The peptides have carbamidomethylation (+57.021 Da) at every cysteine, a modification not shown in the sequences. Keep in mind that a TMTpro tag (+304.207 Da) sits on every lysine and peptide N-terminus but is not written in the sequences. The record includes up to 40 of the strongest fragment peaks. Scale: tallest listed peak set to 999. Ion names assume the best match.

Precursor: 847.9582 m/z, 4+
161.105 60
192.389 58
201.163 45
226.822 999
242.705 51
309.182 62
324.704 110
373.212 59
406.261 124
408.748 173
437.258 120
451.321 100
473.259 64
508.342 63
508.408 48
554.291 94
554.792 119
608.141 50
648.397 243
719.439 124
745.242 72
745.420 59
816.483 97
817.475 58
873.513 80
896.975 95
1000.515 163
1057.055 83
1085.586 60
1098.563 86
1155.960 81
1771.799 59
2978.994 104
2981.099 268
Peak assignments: 324.704 y4++ | 406.261 b1 | 408.748 y6++ | 437.258 y7++ | 451.321 y1 | 508.342 y2 | 648.397 y4 | 719.439 y5 | 745.420 b4 | 816.483 y6 | 873.513 y7 | 1098.563 b17-NH3++
Ranked matches:
- TPNQAQYIANILDHDITFGVGPAGT(-18.01)GK [possible]

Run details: Proteolysis was carried out with trypsin. Measured on Orbitrap Fusion Lumos.